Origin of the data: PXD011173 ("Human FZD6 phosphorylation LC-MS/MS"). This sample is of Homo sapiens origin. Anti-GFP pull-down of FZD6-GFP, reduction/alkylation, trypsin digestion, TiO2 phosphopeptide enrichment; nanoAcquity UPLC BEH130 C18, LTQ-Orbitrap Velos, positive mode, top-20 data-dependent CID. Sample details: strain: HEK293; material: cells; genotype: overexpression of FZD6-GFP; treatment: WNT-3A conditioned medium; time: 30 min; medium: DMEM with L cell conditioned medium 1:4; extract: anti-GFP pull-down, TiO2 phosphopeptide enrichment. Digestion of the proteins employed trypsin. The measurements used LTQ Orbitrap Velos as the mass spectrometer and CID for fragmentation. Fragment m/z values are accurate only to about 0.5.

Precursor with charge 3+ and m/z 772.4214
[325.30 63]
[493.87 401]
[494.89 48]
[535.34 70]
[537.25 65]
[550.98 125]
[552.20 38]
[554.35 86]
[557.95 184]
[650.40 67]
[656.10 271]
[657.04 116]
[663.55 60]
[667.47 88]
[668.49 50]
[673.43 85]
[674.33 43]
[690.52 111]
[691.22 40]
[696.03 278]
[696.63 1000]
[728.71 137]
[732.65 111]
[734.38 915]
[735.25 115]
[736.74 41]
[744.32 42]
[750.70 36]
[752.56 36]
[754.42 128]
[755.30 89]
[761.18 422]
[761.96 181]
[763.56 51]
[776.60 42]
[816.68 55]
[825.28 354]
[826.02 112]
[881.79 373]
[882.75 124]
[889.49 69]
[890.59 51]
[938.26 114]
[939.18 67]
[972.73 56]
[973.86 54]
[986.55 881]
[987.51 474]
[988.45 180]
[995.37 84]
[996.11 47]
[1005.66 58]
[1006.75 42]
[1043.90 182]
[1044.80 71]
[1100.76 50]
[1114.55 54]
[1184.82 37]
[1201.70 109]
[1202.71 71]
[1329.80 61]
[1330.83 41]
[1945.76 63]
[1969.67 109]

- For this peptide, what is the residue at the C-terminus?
  Residue: arginine (R).

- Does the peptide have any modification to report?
  Negative.

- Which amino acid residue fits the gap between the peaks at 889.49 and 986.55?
  The residue mass of proline (P) is 97.05, which matches the gap of 97.06.

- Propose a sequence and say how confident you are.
  - DNPNLIKPIPVKPSENQQQR	near certain

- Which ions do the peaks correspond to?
  493.87 is y8^2, 537.25 is b5-NH3, 554.35 is b5, 557.95 is y9^2, 650.40 is b6-NH3, 656.10 is y11^2, 667.47 is b6, 668.49 is b6 13C, 673.43 is y5, 674.33 is y5 13C, 696.03 is y18^3, 734.38 is y19^3, 761.18 is y13^2, 825.28 is y14^2, 881.79 is y15^2, 889.49 is y7, 938.26 is y16^2, 986.55 is y8, 987.51 is y8 13C, 995.37 is y17^2, 1005.66 is b9, 1006.75 is b9 13C, 1043.90 is y18^2, 1100.76 is y19^2, 1114.55 is y9, 1201.70 is b11, 1202.71 is b11 13C, 1329.80 is b12, 1330.83 is b12 13C

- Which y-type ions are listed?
  y5, y7, y8, y9, y11, y13, y14, y15, y16, y17, y18 and y19.

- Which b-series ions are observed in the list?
  b5, b6, b9, b11 and b12.